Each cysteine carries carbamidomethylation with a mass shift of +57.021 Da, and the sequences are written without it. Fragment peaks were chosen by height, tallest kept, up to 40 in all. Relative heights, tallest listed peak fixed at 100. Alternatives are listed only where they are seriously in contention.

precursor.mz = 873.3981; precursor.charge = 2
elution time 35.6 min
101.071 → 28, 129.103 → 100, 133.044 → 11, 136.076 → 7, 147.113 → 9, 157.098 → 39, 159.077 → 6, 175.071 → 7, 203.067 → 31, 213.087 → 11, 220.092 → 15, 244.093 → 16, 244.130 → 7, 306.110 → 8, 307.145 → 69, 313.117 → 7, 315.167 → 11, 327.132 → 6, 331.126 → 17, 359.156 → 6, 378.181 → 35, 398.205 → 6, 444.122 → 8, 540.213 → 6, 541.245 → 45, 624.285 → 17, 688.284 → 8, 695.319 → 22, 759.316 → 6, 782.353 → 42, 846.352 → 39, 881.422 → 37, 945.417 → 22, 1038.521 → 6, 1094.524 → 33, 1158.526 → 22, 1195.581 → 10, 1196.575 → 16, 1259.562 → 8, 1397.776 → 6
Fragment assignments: 101.071 is immonium Q, 129.103 is a2, 133.044 is immonium C(cam), 136.076 is immonium Y, 147.113 is y1, 157.098 is b2, 159.077 is internal TG, 175.071 is internal SD-CO, 203.067 is internal SD, 244.093 is internal DQ, 244.130 is b3, 306.110 is internal SAM[Oxidation], 307.145 is y2, 313.117 is internal SDQ-H2O, 315.167 is internal TGGV, 331.126 is internal SDQ, 359.156 is b4, 378.181 is y3, 541.245 is y4, 624.285 is y5-CH4SO, 688.284 is y5, 695.319 is y6-CH4SO, 759.316 is y6, 782.353 is y7-CH4SO, 846.352 is y7, 881.422 is y8-CH4SO, 945.417 is y8, 1158.526 is y11, 1195.581 is y12-CH4SO, 1259.562 is y12
First choice: GVSDQTGGVVSAM[Oxidation]YACK (99%)
Elemental formula: C71H116N20O27S2; Mass error: +3.2 ppm; Cleavages seen: 13 of 16; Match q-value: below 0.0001; Protein match: Peptidase M20 dimerisation domain-containing protein (HMPREF9195_00458, A0AA87TFN8); Neutral mass: 1744.782 Da

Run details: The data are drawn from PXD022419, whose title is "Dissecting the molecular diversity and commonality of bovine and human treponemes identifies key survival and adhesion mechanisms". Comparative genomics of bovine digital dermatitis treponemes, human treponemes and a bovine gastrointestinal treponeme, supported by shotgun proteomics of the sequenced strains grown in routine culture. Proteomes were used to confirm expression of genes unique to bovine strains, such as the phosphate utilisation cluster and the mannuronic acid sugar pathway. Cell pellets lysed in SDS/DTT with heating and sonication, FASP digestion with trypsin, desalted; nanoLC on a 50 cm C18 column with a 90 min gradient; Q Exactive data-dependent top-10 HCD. Proteolysis: trypsin. What were the spectra measured on? Q Exactive.